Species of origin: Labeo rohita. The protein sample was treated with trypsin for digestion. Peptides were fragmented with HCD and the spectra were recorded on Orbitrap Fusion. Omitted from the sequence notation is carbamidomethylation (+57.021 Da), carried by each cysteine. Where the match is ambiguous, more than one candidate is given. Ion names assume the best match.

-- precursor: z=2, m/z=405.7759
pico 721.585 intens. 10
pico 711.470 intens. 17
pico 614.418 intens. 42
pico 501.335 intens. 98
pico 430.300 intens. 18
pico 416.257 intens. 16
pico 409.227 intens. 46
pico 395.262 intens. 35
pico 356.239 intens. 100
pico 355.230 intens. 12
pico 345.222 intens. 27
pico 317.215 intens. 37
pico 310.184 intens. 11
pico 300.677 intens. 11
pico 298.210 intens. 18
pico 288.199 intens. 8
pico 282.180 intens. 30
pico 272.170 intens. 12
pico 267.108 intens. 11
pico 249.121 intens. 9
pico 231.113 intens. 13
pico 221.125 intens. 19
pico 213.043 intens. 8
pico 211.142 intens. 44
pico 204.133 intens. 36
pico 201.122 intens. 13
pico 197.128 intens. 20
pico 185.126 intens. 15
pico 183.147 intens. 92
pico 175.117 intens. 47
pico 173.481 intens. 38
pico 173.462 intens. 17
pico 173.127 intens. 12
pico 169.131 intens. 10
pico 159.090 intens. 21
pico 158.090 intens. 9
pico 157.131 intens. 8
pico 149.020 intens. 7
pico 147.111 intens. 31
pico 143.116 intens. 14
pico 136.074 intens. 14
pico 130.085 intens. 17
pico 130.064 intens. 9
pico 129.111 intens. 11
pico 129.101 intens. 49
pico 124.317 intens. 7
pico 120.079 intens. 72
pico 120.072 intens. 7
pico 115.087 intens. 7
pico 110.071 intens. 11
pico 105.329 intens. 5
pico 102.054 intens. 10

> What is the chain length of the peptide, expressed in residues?
Its length is 8 residues.

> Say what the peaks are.
129.10 = y(1)-H2O; 130.09 = y(1)-NH3; 147.11 = y(1); 169.13 = a(2); 197.13 = b(2); 204.13 = y(2); 282.18 = int. PIA; 298.21 = int. IAL; 317.22 = y(3); 355.23 = int. ALLG; 356.24 = y(7)++; 395.26 = int. PIAL; 430.30 = y(4); 501.34 = y(5); 614.42 = y(6); 711.47 = y(7)

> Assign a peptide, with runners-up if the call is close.
VPIALLGK - confident, 99%

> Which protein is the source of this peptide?
Cytochrome P450 7B1 (H4Q32_004390, A0ABQ8MY86), residues 207 to 214; it is shared, with other genes numbering 1.

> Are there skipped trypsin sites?
Zero missed sites.

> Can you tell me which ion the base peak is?
What appears at m/z 356.239 is y(7)++, namely the last 7 residues (PIALLGK), charge 2+.

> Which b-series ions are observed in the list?
b2.